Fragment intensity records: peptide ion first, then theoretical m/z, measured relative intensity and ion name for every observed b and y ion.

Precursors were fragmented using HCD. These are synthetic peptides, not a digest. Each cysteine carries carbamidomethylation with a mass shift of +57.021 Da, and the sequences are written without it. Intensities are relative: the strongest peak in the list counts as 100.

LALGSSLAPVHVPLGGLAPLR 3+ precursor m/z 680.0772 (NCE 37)
175.119	5 = y1
185.128	34 = b2
298.213	2 = b3
355.234	1 = b4
385.256	5 = y3
447.282	3 = y9^2
456.293	3 = y4
529.298	1 = b6
565.346	3 = y11^2
569.377	1 = y5
626.398	2 = y6
663.406	6 = y13^2
683.420	11 = y7
698.925	3 = y14^2
796.504	5 = y8
798.983	1 = y16^2
842.499	2 = y17^2
871.010	5 = y18^2
893.557	100 = y9
927.552	2 = y19^2
992.625	15 = y10
1129.684	9 = y11
1228.752	3 = y12
1325.805	19 = y13
1396.842	3 = y14

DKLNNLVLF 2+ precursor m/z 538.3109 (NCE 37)
166.086	100 = y1
279.170	36 = y2
585.299	10 = b5
698.383	11 = b6
797.452	8 = b7

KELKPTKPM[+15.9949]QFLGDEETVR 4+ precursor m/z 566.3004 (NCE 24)
175.119	21 = y1
188.121	3 = y3^2
252.642	4 = y4^2
258.145	2 = b2
274.187	15 = y2
317.164	7 = y5^2
371.229	5 = b3
374.677	12 = y6^2
375.235	73 = y3
399.894	2 = b10^3
403.188	11 = y7^2
413.263	2 = b7^2
448.916	38 = b11^3
459.730	8 = y8^2
486.611	47 = b12^3
499.324	12 = b4
504.278	83 = y4
505.618	8 = b13^3
535.307	2 = b9^2
543.961	67 = b14^3
586.975	34 = b15^3
588.626	3 = y15^3
597.293	2 = y10^2
599.337	11 = b10^2
629.989	13 = b16^3
633.320	37 = y5
672.871	48 = b11^2
697.424	5 = b6
712.033	3 = y18^3
729.413	40 = b12^2
748.347	19 = y6
757.924	28 = b13^2
805.369	100 = y7
815.437	64 = b14^2
879.958	30 = b15^2
882.435	2 = y15^2
918.453	14 = y8
944.480	7 = b16^2

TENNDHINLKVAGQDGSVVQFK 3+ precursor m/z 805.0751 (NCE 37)
147.113	62 = y1
231.098	68 = b2
294.181	100 = y2
345.140	10 = b3
422.240	42 = y3
469.702	7 = b8^2
521.308	65 = y4
574.210	12 = b5
620.377	16 = y5
639.826	11 = b11^2
711.269	75 = b6
764.430	45 = y7
824.353	51 = b7
879.457	32 = y8
938.396	82 = b8
1051.480	73 = b9
1064.537	34 = y10
1135.574	41 = y11
1179.575	8 = b10
1234.643	17 = y12
1278.644	7 = b11

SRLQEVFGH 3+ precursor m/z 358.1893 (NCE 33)
156.077	100 = y1
213.098	31 = y2
244.140	18 = b2
357.224	10 = b3
360.167	18 = y3
459.235	3 = y4
459.246	3 = b8^2
485.283	14 = b4
614.326	11 = b5

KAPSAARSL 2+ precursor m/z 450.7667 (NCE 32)
200.139	7 = b2
302.674	1 = y6^2
351.201	60 = y7^2
375.235	1 = y3
386.719	1 = y8^2
446.272	4 = y4
517.309	13 = y5
604.341	37 = y6
701.394	100 = y7
772.431	31 = y8

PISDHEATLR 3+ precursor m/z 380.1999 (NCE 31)
175.119	32 = y1
195.129	1 = y3^2
211.144	12 = b2
230.648	1 = y4^2
275.635	26 = b5^2
288.203	10 = y2
298.176	2 = b3
340.156	9 = b6^2
363.698	90 = y6^2
375.674	3 = b7^2
389.251	28 = y3
413.203	20 = b4
421.212	25 = y7^2
426.198	3 = b8^2
460.288	87 = y4
464.728	100 = y8^2
521.270	43 = y9^2
550.262	9 = b5
589.330	64 = y5
679.305	1 = b6
726.389	11 = y6
750.342	1 = b7
841.416	6 = y7
851.389	1 = b8
928.448	8 = y8

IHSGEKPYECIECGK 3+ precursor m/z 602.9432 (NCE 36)
147.113	39 = y1
204.134	28 = y2
251.150	100 = b2
364.165	35 = y3
493.208	21 = y4
642.292	12 = y10^2
766.322	19 = y6
778.840	16 = y13^2
895.365	24 = y7
1155.481	34 = y9

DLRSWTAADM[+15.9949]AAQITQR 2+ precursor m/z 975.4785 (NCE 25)
175.119	6 = y1
385.219	3 = b3
404.225	3 = y3
472.251	1 = b4
787.442	2 = y7
861.423	3 = y15^2
901.453	3 = b8
917.965	100 = y16^2
934.477	24 = y8
1016.480	25 = b9
1049.504	1 = y9
1292.626	1 = y12

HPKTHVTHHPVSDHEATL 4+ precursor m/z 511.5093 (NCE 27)
132.102	22 = y1
233.150	41 = y2
235.119	24 = b2
350.698	20 = b6^2
436.211	26 = y8^2
469.751	63 = b8^2
484.738	58 = y9^2
537.603	44 = b14^3
538.281	100 = b9^2
580.617	73 = b15^3
604.296	93 = b16^3
635.990	40 = y17^3
637.978	24 = b17^3
672.321	31 = y12^2
737.371	32 = b13^2
968.468	34 = y9

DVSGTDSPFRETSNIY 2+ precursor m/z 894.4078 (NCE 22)
182.081	6 = y1
215.103	5 = b2
295.165	13 = y2
302.135	4 = b3
409.208	4 = y3
460.204	4 = b5
496.240	3 = y4
575.231	5 = b6
646.791	6 = b12^2
662.263	6 = b7
690.307	5 = b13^2
726.330	2 = y6
747.329	50 = b14^2
787.360	9 = y14^2
803.871	100 = b15^2
882.432	3 = y7
1062.485	4 = b10
1126.553	10 = y9
1191.528	4 = b11
1213.585	4 = y10
1292.575	8 = b12
1328.612	3 = y11
1379.607	5 = b13
1493.650	7 = b14

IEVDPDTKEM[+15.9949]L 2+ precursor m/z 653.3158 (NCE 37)
132.102	2 = y1
243.134	100 = b2
279.137	4 = y2
342.202	3 = b3
408.180	2 = y3
425.205	18 = y7^2
457.229	3 = b4
536.275	12 = y4
637.323	21 = y5
752.349	10 = y6
849.402	45 = y7
964.429	7 = y8
1063.498	4 = y9
1174.530	1 = b10
1192.540	1 = y10